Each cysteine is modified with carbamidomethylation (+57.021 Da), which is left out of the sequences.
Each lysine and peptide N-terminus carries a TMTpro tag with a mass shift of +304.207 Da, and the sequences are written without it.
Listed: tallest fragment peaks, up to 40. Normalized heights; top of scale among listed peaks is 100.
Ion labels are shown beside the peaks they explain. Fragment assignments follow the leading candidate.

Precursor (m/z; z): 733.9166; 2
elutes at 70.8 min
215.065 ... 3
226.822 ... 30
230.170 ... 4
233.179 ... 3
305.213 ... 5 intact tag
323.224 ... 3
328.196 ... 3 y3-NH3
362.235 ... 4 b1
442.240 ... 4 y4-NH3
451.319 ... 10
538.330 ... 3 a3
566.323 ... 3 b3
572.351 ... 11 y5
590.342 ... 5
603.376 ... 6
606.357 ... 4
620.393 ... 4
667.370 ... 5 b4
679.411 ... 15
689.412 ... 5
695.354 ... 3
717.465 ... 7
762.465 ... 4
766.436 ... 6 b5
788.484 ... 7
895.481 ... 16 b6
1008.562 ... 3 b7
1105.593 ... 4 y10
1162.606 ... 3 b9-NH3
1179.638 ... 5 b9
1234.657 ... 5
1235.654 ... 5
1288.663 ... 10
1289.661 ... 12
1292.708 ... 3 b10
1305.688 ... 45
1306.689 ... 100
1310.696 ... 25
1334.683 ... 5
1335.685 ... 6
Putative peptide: GGFTVELNGIR
Conf.: near certain
Runners-up: nothing close
Calculated mass: 1465.8214 Da | Mass error: -1.9 ppm | Explained intensity: 19% | Backbone bonds with an ion: 8 of 10 | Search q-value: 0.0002 | Neutral mass: 1465.819 Da | Residues whose order the peaks leave open: G2-F3, N8-G9
Further peaks fit a co-eluting peptide: GLDVVPMK, 2+, precursor 733.95. Ions: 451.319 (y1); 590.342 (b3); 679.411 (y3); 689.412 (b4); 788.484 (b5)

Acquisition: Digest: trypsin. Instrument: Orbitrap Fusion Lumos.